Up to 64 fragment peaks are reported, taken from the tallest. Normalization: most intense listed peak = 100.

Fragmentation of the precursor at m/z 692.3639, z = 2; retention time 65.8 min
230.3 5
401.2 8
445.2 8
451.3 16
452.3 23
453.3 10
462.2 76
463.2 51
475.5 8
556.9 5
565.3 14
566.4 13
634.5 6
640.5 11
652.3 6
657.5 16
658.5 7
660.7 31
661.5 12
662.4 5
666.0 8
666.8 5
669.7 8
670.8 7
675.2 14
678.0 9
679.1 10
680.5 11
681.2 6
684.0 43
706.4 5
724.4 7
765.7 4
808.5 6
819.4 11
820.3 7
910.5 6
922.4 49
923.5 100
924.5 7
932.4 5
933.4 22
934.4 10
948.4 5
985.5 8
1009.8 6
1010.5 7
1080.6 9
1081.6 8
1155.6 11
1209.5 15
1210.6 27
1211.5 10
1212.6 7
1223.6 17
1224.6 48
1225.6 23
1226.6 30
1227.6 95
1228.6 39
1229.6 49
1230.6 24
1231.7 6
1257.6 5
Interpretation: [TMTpro]-FINQDSAER, almost certain, 99%
Mods: a TMTpro tag on the N-terminus; Precursor error: +1.3 ppm; Explained intensity: 21%; Bond coverage: 5 of 8; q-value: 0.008; Taxon: Homo sapiens; Measured neutral mass: 1382.713 Da
Ions assigned: 462.2 = y4, 922.4 = b5, 452.3 = b1, 1209.5 = b8, 565.3 = b2, 819.4 = y7, 453.3 = b1 M+1, 1080.6 = b7, 401.2 = y7-H2O++, 445.2 = y4-NH3, 820.3 = y7 M+1, 932.4 = y8

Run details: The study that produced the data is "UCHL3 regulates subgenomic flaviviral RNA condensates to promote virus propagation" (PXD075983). Organism(s): Homo sapiens. Sample details: strain: HEK293; material: streptavidin pulldown of cell lysate; extract: biotinylated proteins (BASU proximity labelling, streptavidin enrichment); mixed conditions: ZIKV sfRNA-BoxB or control RNA motif, Zika virus or mock infection. The protein sample was treated with trypsin for digestion. Fragment spectra were generated by CID and measured on Q Exactive HF. Fragment m/z values are accurate only to about 0.5.